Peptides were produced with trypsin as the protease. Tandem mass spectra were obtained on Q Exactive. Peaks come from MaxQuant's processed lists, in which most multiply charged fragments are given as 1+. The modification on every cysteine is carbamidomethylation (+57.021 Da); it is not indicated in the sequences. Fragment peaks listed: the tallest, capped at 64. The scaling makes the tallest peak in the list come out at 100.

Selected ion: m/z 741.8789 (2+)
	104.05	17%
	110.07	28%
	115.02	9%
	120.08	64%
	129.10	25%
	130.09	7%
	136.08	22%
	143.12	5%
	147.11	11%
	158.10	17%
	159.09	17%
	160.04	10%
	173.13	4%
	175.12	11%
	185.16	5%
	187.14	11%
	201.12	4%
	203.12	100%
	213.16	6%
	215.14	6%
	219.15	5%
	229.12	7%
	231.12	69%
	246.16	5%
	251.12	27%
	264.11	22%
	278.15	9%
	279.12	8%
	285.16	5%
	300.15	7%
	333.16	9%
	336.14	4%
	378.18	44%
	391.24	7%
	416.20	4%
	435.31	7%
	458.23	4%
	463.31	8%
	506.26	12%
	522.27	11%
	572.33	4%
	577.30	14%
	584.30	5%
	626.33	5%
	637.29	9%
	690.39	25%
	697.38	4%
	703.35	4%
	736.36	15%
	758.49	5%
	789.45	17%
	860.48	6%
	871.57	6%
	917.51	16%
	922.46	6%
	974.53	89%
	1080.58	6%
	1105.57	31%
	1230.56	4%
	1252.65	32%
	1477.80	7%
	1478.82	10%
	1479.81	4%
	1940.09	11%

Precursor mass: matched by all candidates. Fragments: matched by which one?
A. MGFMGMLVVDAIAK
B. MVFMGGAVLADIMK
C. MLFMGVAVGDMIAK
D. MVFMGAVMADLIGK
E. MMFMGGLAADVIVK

Answer: B
Count the b and y ions that match: 2 for A, 14 for B, 2 for C, 9 for D and 1 for E.

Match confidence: almost certain
Annotated peaks:
mz,ion
203.12,a2
974.53,y10
231.12,b2
120.08,imm. F
378.18,b3
1252.65,y12
1105.57,y11
251.12,int(FM-CO)
129.10,y1-H2O
690.39,y6
104.05,imm. M
789.45,y7
917.51,y9
577.30,y5
506.26,y4
147.11,y1
278.15,y2
279.12,int(FM)
391.24,y3
300.15,int(LAD)
130.09,y1-NH3
229.12,int(DI)
213.16,int(VL)
860.48,y8
185.16,int(VL-CO)
285.16,int(GGAV)
201.12,int(DI-CO)
336.14,int(FMG)